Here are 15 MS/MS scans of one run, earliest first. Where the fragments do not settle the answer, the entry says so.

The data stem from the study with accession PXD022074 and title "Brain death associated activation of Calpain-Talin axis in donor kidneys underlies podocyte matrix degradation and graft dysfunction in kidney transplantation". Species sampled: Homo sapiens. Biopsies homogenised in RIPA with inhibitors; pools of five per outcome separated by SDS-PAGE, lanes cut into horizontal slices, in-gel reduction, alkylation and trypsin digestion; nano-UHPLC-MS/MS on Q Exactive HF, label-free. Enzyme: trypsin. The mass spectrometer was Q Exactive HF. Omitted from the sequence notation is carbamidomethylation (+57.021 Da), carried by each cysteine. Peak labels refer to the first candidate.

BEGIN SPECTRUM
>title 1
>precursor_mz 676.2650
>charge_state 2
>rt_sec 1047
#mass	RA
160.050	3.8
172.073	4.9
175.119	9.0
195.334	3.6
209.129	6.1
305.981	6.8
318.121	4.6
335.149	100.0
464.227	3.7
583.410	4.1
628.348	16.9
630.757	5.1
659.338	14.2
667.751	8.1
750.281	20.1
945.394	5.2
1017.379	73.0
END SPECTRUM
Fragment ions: b2 at 172.073; y1 at 175.119; y2-NH3 at 318.121; y2 at 335.149; p-NH3 2+ at 667.751; y6 at 750.281; b9 at 1017.379
Rank 1: GNCNRGENDCR
ID confidence: 90%

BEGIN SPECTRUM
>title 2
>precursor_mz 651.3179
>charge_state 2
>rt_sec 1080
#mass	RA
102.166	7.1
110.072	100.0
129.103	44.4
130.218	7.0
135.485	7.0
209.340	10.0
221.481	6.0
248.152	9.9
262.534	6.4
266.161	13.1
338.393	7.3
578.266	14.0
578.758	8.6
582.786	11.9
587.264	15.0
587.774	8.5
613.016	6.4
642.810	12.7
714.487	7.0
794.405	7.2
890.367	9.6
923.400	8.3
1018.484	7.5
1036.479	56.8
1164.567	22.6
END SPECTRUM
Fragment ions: immonium H at 110.072; y1-H2O at 129.103; b2-H2O at 248.152; b2 at 266.161; b9 2+ at 578.266; y9 2+ at 582.786; p-NH3 2+ at 642.810; y7 at 923.400; y8 at 1036.479; y9 at 1164.567
Rank 1: HKISREECDK
ID confidence: 90%

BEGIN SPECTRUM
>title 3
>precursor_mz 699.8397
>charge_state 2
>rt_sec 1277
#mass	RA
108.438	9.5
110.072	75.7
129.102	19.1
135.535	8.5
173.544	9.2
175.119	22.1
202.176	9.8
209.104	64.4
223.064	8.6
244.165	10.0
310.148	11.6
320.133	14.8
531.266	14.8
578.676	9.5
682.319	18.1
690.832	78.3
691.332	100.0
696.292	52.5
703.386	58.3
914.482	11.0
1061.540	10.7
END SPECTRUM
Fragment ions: immonium H at 110.072; y1 at 175.119; b2 at 209.104; a3 at 310.148; b3-H2O at 320.133; y10 2+ at 531.266; p-H2O 2+ at 690.832; p-NH3 2+ at 691.332; b7 at 696.292; y6 at 703.386; y10 at 1061.540
Rank 1: HAESVGDGERVSR
ID confidence: 90%

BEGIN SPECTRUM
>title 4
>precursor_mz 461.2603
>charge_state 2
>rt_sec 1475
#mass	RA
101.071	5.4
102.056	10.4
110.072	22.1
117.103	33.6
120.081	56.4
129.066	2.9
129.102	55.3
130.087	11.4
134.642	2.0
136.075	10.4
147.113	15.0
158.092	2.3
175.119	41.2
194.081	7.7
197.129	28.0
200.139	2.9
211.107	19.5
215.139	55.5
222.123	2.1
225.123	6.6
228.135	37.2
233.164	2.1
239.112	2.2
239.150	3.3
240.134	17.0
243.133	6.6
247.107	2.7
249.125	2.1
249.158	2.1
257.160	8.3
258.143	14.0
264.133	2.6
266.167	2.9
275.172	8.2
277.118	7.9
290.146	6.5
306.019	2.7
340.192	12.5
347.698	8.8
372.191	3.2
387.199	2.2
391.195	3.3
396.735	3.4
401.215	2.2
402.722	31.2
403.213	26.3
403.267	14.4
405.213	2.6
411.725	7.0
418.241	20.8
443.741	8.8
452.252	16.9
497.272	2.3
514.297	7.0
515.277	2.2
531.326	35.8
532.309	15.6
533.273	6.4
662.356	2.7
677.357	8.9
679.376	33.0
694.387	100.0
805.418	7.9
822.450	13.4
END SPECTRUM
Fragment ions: immonium Q at 101.071; immonium Y at 136.075; y1-NH3 at 158.092; y1 at 175.119; a2 at 200.139; b2-NH3 at 211.107; b2 at 228.135; y4-H2O 2+ at 257.160; y4 2+ at 266.167; y2 at 290.146; y5 2+ at 347.698; b3 at 391.195; y3-NH3 at 401.215; y6-H2O 2+ at 402.722; y6-NH3 2+ at 403.213; QYL internal at 405.213; y6 2+ at 411.725; y3 at 418.241; p-H2O 2+ at 452.252; y4-NH3 at 514.297; y4 at 531.326; y5-NH3 at 677.357; y5 at 694.387; y6-NH3 at 805.418; y6 at 822.450
Rank 1: VQYLKDR
ID confidence: 99%

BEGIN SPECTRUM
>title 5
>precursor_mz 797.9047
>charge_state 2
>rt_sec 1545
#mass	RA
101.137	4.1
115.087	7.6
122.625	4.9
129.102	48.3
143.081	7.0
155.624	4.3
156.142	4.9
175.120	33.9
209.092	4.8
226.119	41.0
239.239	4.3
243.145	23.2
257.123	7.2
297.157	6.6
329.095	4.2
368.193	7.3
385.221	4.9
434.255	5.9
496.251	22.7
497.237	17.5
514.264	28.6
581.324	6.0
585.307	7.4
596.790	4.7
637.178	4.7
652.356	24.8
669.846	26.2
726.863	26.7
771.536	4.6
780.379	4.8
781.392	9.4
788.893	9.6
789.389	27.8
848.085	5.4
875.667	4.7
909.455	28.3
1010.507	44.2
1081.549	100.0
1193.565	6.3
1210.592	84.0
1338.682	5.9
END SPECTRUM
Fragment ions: a2 at 115.087; b2 at 143.081; y1 at 175.120; NK internal at 243.145; b3 at 257.123; b4-NH3 at 368.193; b4 at 385.221; y3 at 434.255; b5-H2O at 496.251; b5-NH3 at 497.237; b5 at 514.264; y4 at 581.324; b6 at 585.307; y10-H2O 2+ at 596.790; y5 at 652.356; y11 2+ at 669.846; y12 2+ at 726.863; y6 at 781.392; p-H2O 2+ at 788.893; p-NH3 2+ at 789.389; y7 at 909.455; y8 at 1010.507; y9 at 1081.549; y10-NH3 at 1193.565; y10 at 1210.592; y11 at 1338.682
Rank 1: AANKEATQEAFMKR
ID confidence: 99%

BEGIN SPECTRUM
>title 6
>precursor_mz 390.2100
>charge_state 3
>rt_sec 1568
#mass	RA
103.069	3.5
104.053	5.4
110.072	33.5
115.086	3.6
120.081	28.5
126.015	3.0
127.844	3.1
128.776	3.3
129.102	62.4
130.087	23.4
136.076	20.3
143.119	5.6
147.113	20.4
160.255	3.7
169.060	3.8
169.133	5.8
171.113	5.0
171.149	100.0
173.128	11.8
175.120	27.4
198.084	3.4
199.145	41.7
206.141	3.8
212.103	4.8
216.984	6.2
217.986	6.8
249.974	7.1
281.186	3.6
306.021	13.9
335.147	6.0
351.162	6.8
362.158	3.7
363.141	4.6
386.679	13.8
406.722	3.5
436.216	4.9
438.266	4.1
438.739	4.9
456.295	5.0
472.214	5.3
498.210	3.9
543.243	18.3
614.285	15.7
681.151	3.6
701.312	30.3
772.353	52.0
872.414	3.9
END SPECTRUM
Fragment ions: immonium H at 110.072; VA-CO internal at 143.119; VA internal at 171.113; a2 at 171.149; y1 at 175.120; b2 at 199.145; y2 at 335.147; y6 2+ at 351.162; y7 2+ at 386.679; y8 2+ at 436.216; y3 at 472.214; y4 at 543.243; y5 at 614.285; y6 at 701.312; y7 at 772.353
Rank 1: VVVVASAAHCR
ID confidence: 90%

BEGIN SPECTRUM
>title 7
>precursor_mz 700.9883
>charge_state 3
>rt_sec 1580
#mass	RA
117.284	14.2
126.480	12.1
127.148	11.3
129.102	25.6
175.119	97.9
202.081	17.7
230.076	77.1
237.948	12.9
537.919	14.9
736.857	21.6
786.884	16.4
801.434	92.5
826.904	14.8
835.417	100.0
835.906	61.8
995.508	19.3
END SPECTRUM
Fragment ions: y1 at 175.119; a2 at 202.081; b2 at 230.076; y13 2+ at 786.884; y6 at 801.434; y14-NH3 2+ at 826.904; y14 2+ at 835.417; y8 at 995.508
Rank 1: NDSDPTYGQQGHPNTWKR
ID confidence: 90%

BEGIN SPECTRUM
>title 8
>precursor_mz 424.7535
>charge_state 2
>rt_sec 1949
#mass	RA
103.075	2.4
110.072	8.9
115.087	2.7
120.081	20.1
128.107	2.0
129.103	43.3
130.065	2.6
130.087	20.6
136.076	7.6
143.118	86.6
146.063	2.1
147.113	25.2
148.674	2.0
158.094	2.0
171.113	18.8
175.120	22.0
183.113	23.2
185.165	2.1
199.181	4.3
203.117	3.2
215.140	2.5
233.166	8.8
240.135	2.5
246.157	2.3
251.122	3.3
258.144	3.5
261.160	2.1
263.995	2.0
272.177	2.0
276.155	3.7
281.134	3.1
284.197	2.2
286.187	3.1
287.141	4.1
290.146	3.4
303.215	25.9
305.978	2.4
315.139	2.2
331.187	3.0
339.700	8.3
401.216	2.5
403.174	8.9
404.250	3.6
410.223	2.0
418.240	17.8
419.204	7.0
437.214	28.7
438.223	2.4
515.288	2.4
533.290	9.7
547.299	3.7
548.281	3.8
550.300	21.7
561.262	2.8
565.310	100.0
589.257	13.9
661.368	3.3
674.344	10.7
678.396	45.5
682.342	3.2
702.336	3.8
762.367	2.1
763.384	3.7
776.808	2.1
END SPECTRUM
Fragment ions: immonium F at 120.081; y1-H2O at 129.103; y1-NH3 at 130.087; a2 at 143.118; y1 at 147.113; b2 at 171.113; IF-CO internal at 233.166; IF internal at 261.160; b3 at 284.197; y2-NH3 at 286.187; y2 at 303.215; y5-NH3 2+ at 331.187; y5 2+ at 339.700; y3-NH3 at 401.216; y3 at 418.240; FDR internal at 419.204; y4-H2O at 547.299; y4-NH3 at 548.281; y4 at 565.310; y5-NH3 at 661.368; y5 at 678.396
Rank 1: GLIFDRK
ID confidence: 99%

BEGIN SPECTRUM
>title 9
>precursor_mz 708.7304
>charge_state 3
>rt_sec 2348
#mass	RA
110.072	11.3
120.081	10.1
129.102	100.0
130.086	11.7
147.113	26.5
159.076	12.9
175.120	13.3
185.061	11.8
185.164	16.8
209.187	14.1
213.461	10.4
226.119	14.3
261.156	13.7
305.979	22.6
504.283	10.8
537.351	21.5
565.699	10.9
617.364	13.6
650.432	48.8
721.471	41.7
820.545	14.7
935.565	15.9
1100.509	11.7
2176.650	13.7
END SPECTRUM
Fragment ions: y1-H2O at 129.102; y1-NH3 at 130.086; y1 at 147.113; y2 at 261.156; y5 at 504.283; b5 at 537.351; y6 at 617.364; b6 at 650.432; b7 at 721.471; b8 at 820.545; b9 at 935.565
Rank 1: ARIPVIAVDSDKNQLATANK
ID confidence: 90%

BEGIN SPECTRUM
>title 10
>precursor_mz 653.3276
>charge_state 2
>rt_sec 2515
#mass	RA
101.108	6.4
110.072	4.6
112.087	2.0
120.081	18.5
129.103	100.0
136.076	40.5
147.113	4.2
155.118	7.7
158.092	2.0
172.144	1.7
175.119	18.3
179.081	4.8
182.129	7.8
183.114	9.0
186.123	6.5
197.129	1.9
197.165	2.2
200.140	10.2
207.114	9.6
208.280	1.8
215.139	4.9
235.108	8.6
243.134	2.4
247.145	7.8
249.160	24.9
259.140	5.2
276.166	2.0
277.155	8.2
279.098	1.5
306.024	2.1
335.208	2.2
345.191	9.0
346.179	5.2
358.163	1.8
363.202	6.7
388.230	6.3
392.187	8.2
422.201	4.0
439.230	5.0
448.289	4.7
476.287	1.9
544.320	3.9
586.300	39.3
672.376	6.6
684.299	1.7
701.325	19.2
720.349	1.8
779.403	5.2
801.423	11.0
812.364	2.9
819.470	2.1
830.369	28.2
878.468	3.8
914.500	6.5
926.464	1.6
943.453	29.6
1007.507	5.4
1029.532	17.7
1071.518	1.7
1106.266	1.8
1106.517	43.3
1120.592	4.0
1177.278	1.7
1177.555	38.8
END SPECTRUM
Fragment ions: a1 at 101.108; immonium R-NH3 at 112.087; immonium F at 120.081; immonium Y at 136.076; y1-NH3 at 158.092; a2 at 172.144; y1 at 175.119; b2-H2O at 182.129; b2-NH3 at 183.114; b2 at 200.140; AY-CO internal at 207.114; LE-CO internal at 215.139; AY internal at 235.108; LE internal at 243.134; YL-CO internal at 249.160; y2-NH3 at 259.140; y2 at 276.166; YL internal at 277.155; a3 at 335.208; b3-H2O at 345.191; b3-NH3 at 346.179; LED internal at 358.163; b3 at 363.202; y3-NH3 at 422.201; y3 at 439.230; a4 at 448.289; b4 at 476.287; y4 at 586.300; y5-NH3 at 684.299; y5 at 701.325; y6-H2O at 812.364; y6 at 830.369; y7 at 943.453; y8 at 1106.517; y9 at 1177.555
Rank 1: KAYLEDFYTR
ID confidence: 99%

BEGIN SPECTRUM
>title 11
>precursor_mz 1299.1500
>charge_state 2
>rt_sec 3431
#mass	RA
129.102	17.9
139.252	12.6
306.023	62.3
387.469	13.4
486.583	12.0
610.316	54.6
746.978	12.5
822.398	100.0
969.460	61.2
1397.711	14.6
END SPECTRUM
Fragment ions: y1-H2O at 129.102; y5 at 610.316; y7 at 822.398; y8 at 969.460; y12 at 1397.711
Rank 1: KLTAGEACAQGLVTEVFPDSTFQK
ID confidence: 60%
Other candidates: none of these (40%)

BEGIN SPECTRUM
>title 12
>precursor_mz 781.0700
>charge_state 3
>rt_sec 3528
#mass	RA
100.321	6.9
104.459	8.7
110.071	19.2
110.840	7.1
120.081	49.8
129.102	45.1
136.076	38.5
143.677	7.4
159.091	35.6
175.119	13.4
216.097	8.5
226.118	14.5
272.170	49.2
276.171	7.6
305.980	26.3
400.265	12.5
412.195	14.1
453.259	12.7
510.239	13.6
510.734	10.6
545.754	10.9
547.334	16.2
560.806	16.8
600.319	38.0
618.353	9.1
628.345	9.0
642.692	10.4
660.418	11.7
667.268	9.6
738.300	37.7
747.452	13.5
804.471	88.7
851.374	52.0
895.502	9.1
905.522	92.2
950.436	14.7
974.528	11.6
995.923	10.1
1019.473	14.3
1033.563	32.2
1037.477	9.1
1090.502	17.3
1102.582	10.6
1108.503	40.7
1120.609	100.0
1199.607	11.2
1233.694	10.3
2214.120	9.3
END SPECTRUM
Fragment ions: immonium H at 110.071; immonium F at 120.081; immonium W at 159.091; y1 at 175.119; SQ internal at 216.097; y2 at 272.170; FK internal at 276.171; y3 at 400.265; y8 2+ at 453.259; b10-H2O 2+ at 510.239; b10-NH3 2+ at 510.734; b11-H2O 2+ at 545.754; y4 at 547.334; y10 2+ at 560.806; y19 3+ at 642.692; y5 at 660.418; b6 at 667.268; b7 at 738.300; y6 at 747.452; y7 at 804.471; b8 at 851.374; y8 at 905.522; b9 at 950.436; b10-H2O at 1019.473; y9 at 1033.563; b10 at 1037.477; b11-H2O at 1090.502; y10-H2O at 1102.582; b11 at 1108.503; y10 at 1120.609; y11 at 1233.694
Rank 1: NDWHGGAIVSALSQTGSLFKPR
ID confidence: 99%

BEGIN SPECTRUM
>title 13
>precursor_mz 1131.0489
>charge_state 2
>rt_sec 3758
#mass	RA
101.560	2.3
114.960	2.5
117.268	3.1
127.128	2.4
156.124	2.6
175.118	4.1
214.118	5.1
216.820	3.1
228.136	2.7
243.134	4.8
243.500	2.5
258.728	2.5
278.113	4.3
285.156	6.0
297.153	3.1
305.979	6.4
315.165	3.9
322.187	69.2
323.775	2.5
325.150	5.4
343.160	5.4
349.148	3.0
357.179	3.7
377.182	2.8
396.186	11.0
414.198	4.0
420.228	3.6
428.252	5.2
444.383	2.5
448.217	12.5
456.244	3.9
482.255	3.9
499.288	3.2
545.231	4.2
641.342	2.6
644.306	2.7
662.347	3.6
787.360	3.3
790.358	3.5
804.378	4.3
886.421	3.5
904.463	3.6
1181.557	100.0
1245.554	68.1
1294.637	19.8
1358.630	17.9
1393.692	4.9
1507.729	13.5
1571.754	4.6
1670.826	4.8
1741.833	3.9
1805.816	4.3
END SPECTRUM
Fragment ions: y1 at 175.118; GGV internal at 214.118; GVA internal at 228.136; b2 at 243.134; GGVA internal at 285.156; y2 at 322.187; EGGV internal at 343.160; AYN internal at 349.148; b4 at 357.179; YNV internal at 377.182; a5 at 428.252; VAYN internal at 448.217; b5 at 456.244; b8-NH3 at 787.360; b8 at 804.378; b9-NH3 at 886.421; y11-CH4SO at 1181.557; y11 at 1245.554; y12-CH4SO at 1294.637; y12 at 1358.630; y14 at 1571.754
Rank 1: LEGGVAYNVIPATM(ox)SASFDFR
ID confidence: 90%

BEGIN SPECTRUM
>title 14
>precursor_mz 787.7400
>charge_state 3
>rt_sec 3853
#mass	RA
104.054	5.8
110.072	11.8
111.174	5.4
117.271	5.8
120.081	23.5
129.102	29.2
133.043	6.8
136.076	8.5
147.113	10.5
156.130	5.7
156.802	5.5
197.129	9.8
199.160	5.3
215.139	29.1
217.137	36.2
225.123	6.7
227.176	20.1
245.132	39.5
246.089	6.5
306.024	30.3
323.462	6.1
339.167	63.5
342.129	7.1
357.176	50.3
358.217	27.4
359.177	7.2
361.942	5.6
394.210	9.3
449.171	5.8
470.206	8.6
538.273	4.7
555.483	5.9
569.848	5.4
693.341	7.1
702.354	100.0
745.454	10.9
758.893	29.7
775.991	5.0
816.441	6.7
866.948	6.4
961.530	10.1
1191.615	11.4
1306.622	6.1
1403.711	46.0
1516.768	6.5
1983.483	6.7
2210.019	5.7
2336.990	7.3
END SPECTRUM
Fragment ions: immonium M at 104.054; y1-H2O at 129.102; y1 at 147.113; a2 at 215.139; MI-CO internal at 217.137; b2-H2O at 225.123; II internal at 227.176; MI internal at 245.132; NM internal at 246.089; b3-H2O at 339.167; PDE internal at 342.129; b3 at 357.176; MII internal at 358.217; LNM internal at 359.177; b4-H2O at 470.206; y12-H2O 2+ at 693.341; y12 2+ at 702.354; y6 at 745.454; y13 2+ at 758.893; y8 at 961.530; y10 at 1191.615; y11 at 1306.622; y12 at 1403.711; y13 at 1516.768
Rank 1: ELNMIIMLPDETTDLRTVEK
ID confidence: 90%

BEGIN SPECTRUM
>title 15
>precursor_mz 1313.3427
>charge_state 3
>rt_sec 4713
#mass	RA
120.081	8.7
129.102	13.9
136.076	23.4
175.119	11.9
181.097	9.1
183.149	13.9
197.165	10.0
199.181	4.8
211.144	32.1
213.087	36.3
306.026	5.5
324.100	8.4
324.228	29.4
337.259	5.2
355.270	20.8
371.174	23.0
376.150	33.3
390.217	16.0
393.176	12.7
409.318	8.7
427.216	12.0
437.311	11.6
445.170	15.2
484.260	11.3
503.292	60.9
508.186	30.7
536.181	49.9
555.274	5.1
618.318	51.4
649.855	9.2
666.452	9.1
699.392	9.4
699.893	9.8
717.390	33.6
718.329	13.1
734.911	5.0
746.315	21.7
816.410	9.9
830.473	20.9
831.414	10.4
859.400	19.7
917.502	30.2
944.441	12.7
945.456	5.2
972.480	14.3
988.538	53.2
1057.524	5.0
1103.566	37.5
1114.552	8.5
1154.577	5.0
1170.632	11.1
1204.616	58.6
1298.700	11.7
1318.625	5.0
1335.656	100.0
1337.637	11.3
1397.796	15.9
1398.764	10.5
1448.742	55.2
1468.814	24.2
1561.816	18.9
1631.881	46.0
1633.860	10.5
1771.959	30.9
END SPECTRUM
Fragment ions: immonium F at 120.081; immonium Y at 136.076; y1 at 175.119; LP-CO internal at 183.149; LP internal at 211.144; PD internal at 213.087; YC internal at 324.100; LLP internal at 324.228; b3-H2O at 337.259; b3 at 355.270; CPL internal at 371.174; YPD internal at 376.150; PTLD internal at 427.216; PLLI internal at 437.311; CPLL internal at 484.260; y4 at 503.292; PDYC internal at 536.181; PTLDQ internal at 555.274; y5 at 618.318; b11 2+ at 649.855; b6 at 666.452; b12 2+ at 699.392; b12 2+ 13C at 699.893; y6 at 717.390; b13 2+ at 734.911; PDYCPL internal at 746.315; y7 at 830.473; y8 at 917.502; y9 at 988.538; y10 at 1103.566; y11 at 1204.616; b11 at 1298.700; y12-NH3 at 1318.625; y12 at 1335.656; y13 at 1448.742; b13 at 1468.814; y14 at 1561.816; b14 at 1631.881; y16 at 1771.959
Rank 1: KLLPTLDQNFQVAYPDYCPLLIMTDASLVDLNTR
ID confidence: 99%